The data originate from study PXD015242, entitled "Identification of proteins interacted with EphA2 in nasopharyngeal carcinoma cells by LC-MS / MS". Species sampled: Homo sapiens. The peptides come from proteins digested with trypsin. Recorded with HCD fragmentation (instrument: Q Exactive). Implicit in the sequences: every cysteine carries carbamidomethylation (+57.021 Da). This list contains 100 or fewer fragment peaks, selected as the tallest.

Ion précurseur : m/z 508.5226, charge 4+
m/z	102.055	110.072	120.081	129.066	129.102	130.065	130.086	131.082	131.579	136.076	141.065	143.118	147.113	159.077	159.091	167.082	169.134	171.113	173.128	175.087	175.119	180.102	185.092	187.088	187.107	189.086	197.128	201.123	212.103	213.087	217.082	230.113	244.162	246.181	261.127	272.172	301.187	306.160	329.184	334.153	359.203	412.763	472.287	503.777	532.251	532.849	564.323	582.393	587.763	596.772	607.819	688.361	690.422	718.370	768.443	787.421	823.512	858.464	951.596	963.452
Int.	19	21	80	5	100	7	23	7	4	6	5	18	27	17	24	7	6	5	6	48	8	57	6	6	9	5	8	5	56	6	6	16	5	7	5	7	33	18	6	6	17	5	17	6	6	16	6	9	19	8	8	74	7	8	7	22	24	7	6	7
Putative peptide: LM[Oxidation]EDM[Oxidation]DTVIKPRPQVVK (90%)
Modified residues: oxidation on M2 and oxidation on M5; Theoretical neutral mass: 2030.0540 Da; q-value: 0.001; Protein's organism: Homo sapiens
Annotated peaks: 147.113 [y1]; 246.181 [y2]; 173.128 [y3^2+]; 823.512 [y7]; 532.849 [y9^2+]; 690.422 [y12^2+]; 261.127 [b2]; 129.102 [y1-H2O]; 130.086 [y1-NH3]; 197.128 [b2-CH4SO]; 102.055 [E immonium]